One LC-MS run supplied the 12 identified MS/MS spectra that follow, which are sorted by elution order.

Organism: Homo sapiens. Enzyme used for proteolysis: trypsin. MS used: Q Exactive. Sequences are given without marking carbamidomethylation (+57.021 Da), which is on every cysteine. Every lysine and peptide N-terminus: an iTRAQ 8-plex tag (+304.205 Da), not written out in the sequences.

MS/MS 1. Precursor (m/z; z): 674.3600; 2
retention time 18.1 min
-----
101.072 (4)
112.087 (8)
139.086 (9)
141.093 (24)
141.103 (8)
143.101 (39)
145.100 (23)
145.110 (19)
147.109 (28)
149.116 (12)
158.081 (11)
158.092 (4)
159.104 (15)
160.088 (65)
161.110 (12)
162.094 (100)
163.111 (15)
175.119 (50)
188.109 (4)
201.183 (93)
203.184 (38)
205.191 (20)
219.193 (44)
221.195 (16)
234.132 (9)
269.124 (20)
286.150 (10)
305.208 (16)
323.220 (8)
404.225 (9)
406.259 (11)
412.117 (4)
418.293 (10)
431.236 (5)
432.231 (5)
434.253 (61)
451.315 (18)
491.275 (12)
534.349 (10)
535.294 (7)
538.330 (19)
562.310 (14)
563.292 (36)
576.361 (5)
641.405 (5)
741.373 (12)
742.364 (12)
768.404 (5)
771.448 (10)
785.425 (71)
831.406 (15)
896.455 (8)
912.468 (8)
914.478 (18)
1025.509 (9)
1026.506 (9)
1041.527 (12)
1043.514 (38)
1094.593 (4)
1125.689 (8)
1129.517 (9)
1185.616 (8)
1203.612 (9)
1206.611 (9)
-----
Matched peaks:
175.12	y1 +R
404.23	y3 +TQ
785.43	y7
914.48	y8 +E
434.25	b1 +E
563.29	b2 +E
831.41	b5 +PGN
158.09	y1-NH3
286.15	y2-NH3
768.40	y7-NH3
896.46	y8-H2O
406.26	a1
535.29	a2
269.12	internal PGN
101.07	Imm-Q
112.09	Imm-R-NH3
Shortlist:
1. EEPGNITQR 0.98

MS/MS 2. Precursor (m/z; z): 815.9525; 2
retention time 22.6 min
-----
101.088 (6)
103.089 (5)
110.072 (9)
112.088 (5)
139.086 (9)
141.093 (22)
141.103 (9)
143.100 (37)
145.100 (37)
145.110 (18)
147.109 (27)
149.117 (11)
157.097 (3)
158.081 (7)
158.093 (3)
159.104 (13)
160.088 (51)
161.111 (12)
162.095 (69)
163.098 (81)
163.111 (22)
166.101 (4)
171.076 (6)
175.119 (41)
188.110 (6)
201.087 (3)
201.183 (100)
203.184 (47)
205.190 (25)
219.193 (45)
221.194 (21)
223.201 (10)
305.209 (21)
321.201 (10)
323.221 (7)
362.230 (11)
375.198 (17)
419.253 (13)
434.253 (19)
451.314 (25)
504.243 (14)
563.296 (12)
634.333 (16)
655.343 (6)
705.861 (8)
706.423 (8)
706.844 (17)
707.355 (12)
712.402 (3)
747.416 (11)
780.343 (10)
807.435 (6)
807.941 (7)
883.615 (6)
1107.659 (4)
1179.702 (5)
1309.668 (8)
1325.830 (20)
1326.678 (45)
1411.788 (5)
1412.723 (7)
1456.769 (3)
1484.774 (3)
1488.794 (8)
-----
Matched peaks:
175.12	y1 +R
375.20	y3 +AE
504.24	y4 +E
780.34	y6 +FE
419.25	b1 +N
1456.77	b7
158.09	y1-NH3
807.44	precursor-NH3^2
112.09	Imm-R-NH3
305.21	cleaved tag
807.94	precursor-NH3^2 isotope
Shortlist:
1. NKFEEAER 0.90

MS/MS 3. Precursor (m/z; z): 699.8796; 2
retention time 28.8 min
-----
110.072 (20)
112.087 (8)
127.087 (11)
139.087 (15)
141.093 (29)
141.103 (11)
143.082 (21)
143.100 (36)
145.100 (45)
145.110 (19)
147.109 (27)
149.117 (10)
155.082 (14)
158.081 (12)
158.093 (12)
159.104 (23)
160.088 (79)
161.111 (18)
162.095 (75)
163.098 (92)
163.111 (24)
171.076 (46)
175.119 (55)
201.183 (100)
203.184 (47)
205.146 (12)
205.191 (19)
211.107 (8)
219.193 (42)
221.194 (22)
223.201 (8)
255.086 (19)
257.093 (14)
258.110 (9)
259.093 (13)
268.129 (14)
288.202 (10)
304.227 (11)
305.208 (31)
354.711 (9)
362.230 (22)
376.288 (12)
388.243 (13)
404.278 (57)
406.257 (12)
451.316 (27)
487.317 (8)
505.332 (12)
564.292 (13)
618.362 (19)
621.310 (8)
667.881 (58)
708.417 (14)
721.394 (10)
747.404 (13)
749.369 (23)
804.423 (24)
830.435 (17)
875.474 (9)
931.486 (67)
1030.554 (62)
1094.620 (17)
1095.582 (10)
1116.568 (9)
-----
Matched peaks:
175.12	y1 +R
618.36	y6
747.40	y7 +E
404.28	b1 +V
505.33	b2 +T
158.09	y1-NH3
931.49	y9-CH4SO
487.32	b2-H2O
376.29	a1
112.09	Imm-R-NH3
Shortlist:
1. VTM(ox)ESALTAR 0.90

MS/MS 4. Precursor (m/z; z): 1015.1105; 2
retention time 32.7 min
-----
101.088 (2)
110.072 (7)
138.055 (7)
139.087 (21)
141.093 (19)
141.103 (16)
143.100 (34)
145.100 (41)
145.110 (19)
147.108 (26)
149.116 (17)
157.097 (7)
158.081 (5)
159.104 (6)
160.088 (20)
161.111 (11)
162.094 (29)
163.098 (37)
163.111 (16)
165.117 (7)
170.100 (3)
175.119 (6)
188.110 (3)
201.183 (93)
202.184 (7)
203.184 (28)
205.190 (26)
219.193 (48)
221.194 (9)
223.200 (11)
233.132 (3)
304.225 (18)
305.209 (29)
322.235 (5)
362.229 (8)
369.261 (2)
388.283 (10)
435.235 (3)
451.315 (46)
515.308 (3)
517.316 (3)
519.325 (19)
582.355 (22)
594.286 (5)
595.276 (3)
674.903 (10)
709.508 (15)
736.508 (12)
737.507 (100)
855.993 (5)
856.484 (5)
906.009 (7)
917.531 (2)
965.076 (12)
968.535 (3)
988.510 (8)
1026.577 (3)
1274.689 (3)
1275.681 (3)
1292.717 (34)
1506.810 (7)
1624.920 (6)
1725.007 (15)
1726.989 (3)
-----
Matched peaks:
451.32	y1 +K
582.36	y2 +M
968.54	y6
1292.72	y9 +PLN
737.51	b1 +K
674.90	b7^2
1274.69	y9-H2O
1275.68	y9-NH3
709.51	a1
305.21	cleaved tag
Shortlist:
1. KPLNTEGVMK 0.99

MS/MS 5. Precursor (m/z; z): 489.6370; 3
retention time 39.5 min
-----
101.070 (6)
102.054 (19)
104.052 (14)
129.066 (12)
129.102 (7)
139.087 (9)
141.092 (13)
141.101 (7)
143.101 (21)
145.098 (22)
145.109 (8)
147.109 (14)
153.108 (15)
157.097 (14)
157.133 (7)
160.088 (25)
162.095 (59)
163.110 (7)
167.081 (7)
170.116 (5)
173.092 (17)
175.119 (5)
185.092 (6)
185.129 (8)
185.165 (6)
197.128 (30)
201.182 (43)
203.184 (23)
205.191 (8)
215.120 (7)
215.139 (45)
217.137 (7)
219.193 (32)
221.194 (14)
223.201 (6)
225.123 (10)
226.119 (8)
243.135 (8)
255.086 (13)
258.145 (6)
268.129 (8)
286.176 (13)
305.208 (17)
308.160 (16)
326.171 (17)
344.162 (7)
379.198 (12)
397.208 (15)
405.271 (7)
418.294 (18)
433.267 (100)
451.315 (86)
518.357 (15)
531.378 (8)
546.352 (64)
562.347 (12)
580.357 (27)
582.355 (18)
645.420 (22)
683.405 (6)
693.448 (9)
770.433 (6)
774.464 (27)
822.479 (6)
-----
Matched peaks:
451.32	y1 +K
580.36	y2 +E
693.45	y3 +I
822.48	y4 +E
433.27	b1 +Q
546.35	b2 +L
645.42	b3 +V
774.46	b4 +E
562.35	y2-H2O
405.27	a1
518.36	a2
101.07	Imm-Q
102.05	Imm-E
305.21	cleaved tag
Shortlist:
1. QLVEIEK 0.98

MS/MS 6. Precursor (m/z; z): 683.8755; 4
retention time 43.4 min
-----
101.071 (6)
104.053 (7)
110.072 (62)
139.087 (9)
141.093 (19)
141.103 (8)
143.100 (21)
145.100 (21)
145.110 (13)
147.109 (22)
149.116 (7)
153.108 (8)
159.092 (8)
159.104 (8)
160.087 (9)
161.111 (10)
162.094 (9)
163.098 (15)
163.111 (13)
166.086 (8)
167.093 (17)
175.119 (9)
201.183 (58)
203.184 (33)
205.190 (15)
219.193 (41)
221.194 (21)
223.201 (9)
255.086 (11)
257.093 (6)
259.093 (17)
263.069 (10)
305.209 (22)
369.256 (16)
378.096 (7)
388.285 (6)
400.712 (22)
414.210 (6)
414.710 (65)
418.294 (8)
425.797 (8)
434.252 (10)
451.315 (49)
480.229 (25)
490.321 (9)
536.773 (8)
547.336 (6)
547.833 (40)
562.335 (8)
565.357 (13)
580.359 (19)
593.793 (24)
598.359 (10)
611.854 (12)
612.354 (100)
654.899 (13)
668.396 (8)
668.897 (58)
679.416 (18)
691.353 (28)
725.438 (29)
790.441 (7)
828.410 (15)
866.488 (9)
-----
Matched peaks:
451.32	y1 +K
565.36	y2 +N
369.26	b1^2 +K
425.80	b2^2 +L
490.32	b3^2 +E
547.83	b4^2 +D
612.35	b5^2 +E
668.90	b6^2 +I
725.44	b7^2 +L
378.10	internal M(ox)DD
101.07	Imm-Q
104.05	Imm-M
305.21	cleaved tag
Shortlist:
1. KLEDEILVM(ox)DDQNNK 0.99

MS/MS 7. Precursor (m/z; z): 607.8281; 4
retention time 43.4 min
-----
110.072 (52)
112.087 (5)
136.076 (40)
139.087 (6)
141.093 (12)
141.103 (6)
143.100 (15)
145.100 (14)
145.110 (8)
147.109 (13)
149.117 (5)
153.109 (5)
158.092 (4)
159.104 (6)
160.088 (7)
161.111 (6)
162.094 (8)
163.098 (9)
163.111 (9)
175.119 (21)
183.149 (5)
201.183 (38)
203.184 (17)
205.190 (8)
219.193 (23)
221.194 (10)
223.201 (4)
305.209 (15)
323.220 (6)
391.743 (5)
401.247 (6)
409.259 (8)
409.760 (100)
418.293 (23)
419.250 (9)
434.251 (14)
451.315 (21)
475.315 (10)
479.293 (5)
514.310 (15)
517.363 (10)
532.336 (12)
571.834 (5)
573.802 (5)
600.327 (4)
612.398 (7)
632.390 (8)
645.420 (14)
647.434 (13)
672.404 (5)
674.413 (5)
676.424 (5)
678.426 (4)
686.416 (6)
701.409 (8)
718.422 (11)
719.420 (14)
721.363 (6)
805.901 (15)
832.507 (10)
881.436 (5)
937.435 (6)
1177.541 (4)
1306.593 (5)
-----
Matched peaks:
175.12	y1 +R
409.76	y4^2 +PNK
434.25	b1 +E
573.80	b6^2
805.90	b10^2
158.09	y1-NH3
401.25	y4-NH3^2
686.42	b3-NH3
391.74	b4-H2O^2
112.09	Imm-R-NH3
305.21	cleaved tag
Shortlist:
1. ELRPWCFTTDPNKR 0.90

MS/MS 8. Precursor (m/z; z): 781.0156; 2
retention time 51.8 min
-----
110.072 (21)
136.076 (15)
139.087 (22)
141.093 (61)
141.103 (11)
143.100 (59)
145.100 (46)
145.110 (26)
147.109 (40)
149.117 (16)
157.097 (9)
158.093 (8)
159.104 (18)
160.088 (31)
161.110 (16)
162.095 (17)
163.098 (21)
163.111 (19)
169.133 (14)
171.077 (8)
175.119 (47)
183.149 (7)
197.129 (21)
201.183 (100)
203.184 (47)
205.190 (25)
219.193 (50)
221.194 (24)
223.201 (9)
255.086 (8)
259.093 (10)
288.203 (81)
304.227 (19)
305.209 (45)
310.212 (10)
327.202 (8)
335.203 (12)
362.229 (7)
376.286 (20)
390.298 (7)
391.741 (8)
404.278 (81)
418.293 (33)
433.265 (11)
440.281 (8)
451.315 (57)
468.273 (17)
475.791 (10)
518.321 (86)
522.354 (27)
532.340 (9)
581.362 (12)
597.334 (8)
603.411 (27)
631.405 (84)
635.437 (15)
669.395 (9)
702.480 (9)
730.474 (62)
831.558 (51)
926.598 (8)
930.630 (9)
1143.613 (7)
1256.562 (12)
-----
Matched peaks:
451.32	y1 +K
522.35	y2 +A
635.44	y3 +I
831.56	y5 +PV
930.63	y6 +V
404.28	b1 +V
518.32	b2 +N
631.41	b3 +I
730.47	b4 +V
926.60	b6 +PV
376.29	a1
603.41	a3
702.48	a4
310.21	internal IVP
327.20	internal NIV
305.21	cleaved tag
Shortlist:
1. VNIVPVIAK 0.99

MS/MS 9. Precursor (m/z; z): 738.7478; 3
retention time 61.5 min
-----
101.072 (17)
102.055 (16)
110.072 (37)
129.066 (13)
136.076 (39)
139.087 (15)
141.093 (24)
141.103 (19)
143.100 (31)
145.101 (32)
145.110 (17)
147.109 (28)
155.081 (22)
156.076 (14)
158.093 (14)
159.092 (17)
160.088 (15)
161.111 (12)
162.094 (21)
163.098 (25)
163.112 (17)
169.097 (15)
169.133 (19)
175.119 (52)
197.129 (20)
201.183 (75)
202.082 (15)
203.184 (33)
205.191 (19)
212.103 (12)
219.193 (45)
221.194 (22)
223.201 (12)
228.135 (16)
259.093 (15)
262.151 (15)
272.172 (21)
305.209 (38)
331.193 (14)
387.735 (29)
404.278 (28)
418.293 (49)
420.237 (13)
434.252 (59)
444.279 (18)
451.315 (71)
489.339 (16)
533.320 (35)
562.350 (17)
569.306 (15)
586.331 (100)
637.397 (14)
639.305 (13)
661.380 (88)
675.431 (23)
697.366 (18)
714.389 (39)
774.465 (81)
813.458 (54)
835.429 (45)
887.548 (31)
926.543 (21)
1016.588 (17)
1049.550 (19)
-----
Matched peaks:
175.12	y1 +R
586.33	y6
714.39	y7 +Q
434.25	b1 +E
533.32	b2 +V
661.38	b3 +Q
774.47	b4 +L
158.09	y1-NH3
569.31	y6-NH3
697.37	y7-NH3
202.08	internal GGS
212.10	internal PGG
228.14	internal GGL
101.07	Imm-Q
102.06	Imm-E
Shortlist:
1. EVQLVETGGGLIQPGGSLR 0.90

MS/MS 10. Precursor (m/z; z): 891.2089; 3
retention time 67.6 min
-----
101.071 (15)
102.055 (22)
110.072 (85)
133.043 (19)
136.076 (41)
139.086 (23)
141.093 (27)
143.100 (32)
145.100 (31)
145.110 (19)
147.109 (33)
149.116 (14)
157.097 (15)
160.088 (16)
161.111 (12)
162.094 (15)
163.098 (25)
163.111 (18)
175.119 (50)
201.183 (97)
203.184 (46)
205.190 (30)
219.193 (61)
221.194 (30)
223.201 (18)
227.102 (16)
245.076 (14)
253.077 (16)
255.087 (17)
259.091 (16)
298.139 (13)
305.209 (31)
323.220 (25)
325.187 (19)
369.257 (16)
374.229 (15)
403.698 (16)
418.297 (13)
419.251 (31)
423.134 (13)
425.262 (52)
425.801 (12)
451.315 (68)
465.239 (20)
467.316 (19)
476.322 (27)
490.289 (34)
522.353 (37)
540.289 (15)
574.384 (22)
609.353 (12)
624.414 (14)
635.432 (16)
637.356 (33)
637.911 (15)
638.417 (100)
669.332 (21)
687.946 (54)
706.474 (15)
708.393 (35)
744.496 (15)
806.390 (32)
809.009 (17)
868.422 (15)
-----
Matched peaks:
451.32	y1 +K
522.35	y2 +A
635.43	y3 +I
706.47	y4 +A
369.26	b1^2 +K
425.80	b2^2 +L
476.32	b3^2 +T
574.38	b5^2 +PV
638.42	b6^2 +Q
687.95	b7^2 +V
744.50	b8^2 +L
809.01	b9^2 +E
467.32	b3-H2O^2
325.19	internal PVQ
101.07	Imm-Q
102.06	Imm-E
136.08	Imm-Y
305.21	cleaved tag
Shortlist:
1. KLTPVQVLEYGEAIAK 0.99
Looks chimeric with: NAFACFDEEASGFIHEDHLR/3 at m/z 890.42, with y1 175.12, y3 425.26, b2 490.29, y4 540.29, b3 637.36, y5 669.33, b4 708.39, y6 806.39, b5 868.42

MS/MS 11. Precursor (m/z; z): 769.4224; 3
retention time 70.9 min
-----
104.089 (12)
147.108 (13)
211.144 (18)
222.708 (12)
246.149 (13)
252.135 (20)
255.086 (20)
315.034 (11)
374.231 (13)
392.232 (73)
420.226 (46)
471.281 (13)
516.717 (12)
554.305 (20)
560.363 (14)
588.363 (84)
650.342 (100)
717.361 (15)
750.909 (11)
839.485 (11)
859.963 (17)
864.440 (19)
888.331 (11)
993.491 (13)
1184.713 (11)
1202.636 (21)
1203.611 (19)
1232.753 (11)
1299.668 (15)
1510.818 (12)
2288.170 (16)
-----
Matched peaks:
554.31	y5
717.36	y6 +Y
864.44	y7 +F
1202.64	y10 +PLQ
1299.67	y11 +P
650.34	y11^2
859.96	y16^2
588.36	b3 +SPV
839.49	b6 +PPG
471.28	b2-H2O
560.36	a3
211.14	internal PL
252.14	internal PPG
Shortlist:
1. SPVPPGPAPPLQFYPQGPR 0.90

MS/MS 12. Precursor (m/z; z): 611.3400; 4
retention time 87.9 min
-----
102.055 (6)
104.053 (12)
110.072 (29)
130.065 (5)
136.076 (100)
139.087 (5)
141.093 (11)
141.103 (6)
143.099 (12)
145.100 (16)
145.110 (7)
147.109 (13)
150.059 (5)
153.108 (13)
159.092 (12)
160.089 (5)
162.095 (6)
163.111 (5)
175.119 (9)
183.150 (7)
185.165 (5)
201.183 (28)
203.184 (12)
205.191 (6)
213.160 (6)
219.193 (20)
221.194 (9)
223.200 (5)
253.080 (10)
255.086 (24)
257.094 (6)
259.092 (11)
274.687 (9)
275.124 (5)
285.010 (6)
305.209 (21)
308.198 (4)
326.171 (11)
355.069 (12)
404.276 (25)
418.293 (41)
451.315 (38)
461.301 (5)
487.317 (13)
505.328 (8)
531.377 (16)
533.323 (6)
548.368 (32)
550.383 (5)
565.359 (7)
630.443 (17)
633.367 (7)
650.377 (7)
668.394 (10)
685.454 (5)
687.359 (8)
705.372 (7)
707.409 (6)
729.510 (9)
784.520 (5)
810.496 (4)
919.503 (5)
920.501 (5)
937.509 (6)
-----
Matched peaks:
451.32	y1 +K
548.37	y2 +P
274.69	y2^2
810.50	y4 +YV
404.28	b1 +V
505.33	b2 +T
668.39	b3 +Y
487.32	b2-H2O
650.38	b3-H2O
110.07	Imm-H
136.08	Imm-Y
159.09	Imm-W
305.21	cleaved tag
Shortlist:
1. VTYYLDWIHHYVPK 0.90